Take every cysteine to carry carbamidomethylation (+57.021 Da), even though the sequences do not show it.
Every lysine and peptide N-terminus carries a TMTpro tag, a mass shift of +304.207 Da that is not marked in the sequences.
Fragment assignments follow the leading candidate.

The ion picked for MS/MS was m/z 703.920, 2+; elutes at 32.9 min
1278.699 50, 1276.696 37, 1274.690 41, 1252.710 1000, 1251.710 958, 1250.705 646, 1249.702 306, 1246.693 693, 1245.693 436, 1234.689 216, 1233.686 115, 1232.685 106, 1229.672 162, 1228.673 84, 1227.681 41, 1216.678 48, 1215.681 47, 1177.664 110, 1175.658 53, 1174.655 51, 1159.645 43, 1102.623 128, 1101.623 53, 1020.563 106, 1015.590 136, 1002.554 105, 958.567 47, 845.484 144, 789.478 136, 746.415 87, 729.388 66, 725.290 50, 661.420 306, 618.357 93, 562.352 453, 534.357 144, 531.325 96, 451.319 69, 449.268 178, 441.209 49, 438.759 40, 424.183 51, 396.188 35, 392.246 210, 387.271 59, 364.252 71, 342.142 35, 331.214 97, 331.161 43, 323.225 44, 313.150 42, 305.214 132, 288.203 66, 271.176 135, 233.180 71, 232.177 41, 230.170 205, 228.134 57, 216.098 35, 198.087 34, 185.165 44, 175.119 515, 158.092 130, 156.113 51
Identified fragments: 175.119 y1 +R, 288.203 y2 +I, 387.271 y3 +V, 531.325 y5 +GS, 618.357 y6 +S, 746.415 y7 +Q, 845.484 y8 +V, 958.567 y9 +I, 1015.590 y10 +G, 392.246 b1 +S, 449.268 b2 +G, 562.352 b3 +I, 661.420 b4 +V, 789.478 b5 +Q, 1020.563 b8 +SGS, 158.092 y1-NH3, 271.176 y2-NH3, 729.388 y7-NH3, 1002.554 b8-H2O, 1101.623 b9-H2O, 1215.681 b10-NH3, 364.252 a1, 534.357 a3, 331.161 internal-SGSV, 305.214 tag ion, 1216.678 b10-NH3 iso1
Candidates:
1) SGIVQSGSVIR | very strong, 99%
Elemental formula: C54[13C]7H108N16[15N]2O19; Theoretical neutral mass: 1405.8214 Da; Share of listed intensity explained: 36%; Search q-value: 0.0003; Observed mass: 1405.825 Da; Order taken from the database: G7-S8

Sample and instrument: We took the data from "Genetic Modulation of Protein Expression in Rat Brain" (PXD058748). Material from Rattus norvegicus was analysed. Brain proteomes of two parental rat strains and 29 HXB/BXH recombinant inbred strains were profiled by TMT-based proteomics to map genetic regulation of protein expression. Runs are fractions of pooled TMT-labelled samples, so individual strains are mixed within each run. Sample details: material: whole brain. Digestion: trypsin. Measured on Orbitrap Fusion (HCD).